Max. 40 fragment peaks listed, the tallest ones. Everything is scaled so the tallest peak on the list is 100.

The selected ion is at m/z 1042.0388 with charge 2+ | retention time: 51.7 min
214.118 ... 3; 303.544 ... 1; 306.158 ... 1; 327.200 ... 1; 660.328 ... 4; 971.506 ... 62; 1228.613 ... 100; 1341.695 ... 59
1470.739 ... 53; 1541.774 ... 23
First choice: AAAINTAELGEAPLTGGELER - high, 90%
Modified residues: none
Chemical formula: C88H147N25O33
Calculated mass: 2082.0593 Da
Precursor error: +1.8 ppm
Bond coverage: 8 of 20
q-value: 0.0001
Source protein: SET domain-containing protein (CHLRE_16g664000v5, A0A2K3CTQ7)
Measured neutral mass: 2082.063 Da
Order not shown by the fragments: N5-T6, G10-A12, P13-T15, G16-R21
Peaks accounted for: 660.328 = y(6); 971.506 = y(9); 1228.613 = y(12); 1341.695 = y(13); 1470.739 = y(14); 1541.774 = y(15); 214.118 = b(3); 327.200 = b(4)

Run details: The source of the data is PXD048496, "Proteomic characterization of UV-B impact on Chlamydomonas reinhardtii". The biological source of the sample is Chlamydomonas reinhardtii. Experimental condition: material: cells, membrane-enriched pellet; treatment: control (UV-B blocked); time: 16 h; medium: High Salt Medium. Proteins were cut into peptides with trypsin. Measurements were performed with Q Exactive HF as the instrument.